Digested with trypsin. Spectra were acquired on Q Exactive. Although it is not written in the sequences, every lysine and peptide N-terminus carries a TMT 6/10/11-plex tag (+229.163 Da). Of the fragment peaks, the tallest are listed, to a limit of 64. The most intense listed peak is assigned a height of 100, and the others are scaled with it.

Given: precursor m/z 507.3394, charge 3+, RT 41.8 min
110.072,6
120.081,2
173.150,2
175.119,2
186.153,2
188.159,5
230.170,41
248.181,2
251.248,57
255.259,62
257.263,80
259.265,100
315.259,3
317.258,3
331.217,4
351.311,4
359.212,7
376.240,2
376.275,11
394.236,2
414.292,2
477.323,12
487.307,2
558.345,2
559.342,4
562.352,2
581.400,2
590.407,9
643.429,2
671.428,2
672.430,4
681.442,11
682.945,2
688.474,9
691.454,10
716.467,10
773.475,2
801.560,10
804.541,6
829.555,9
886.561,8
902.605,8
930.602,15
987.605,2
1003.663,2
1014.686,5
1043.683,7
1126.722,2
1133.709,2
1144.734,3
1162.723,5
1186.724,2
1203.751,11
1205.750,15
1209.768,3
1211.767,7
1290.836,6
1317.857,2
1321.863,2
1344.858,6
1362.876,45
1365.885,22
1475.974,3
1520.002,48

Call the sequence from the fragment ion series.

Taking the precursor at m/z 507.3394 with its charge of 3+, we get a neutral mass of 1518.996 Da.

The y series is read from the C-terminus and starts from water plus a proton (19.018):
y1 376.275: +357.257 = K(+229.16)
y2 477.323: +101.048 = T
y3 590.407: +113.084 = L/I
y4 691.454: +101.047 = T
y5 804.541: +113.087 = L/I
Mass difference, last y ion to MH+: 715.46 = possibly E + K(+229.16), after taking off the terminal +229.16 (order not shown)

For the b series, read from the N-terminus and start from a proton (1.007):
b1 359.212: +358.205 = E with the terminal +229.16
b2 716.467: +357.255 = K(+229.16)
b3 829.555: +113.088 = L/I
b4 930.602: +101.047 = T
b5 1043.683: +113.081 = L/I
b6 1144.734: +101.051 = T
Spacing between the final b ion and MH+ minus water: 357.26 = K(+229.16)

EKLTLTK is the matched peptide, and its calculated mass is 1518.995 Da. The ladders do not distinguish L from I.

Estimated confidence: 99%
What each peak is: y1 (376.275), y2 (477.323), y3 (590.407), y4 (691.454), y5 (804.541), y6^2 (581.400), b1 (359.212), b2 (716.467), b3 (829.555), b4 (930.602), b5 (1043.683), b6 (1144.734), b6-H2O (1126.722), a1 (331.217), a2 (688.474), a3 (801.560), a4 (902.605), parent (1520.002), intact tag (230.170)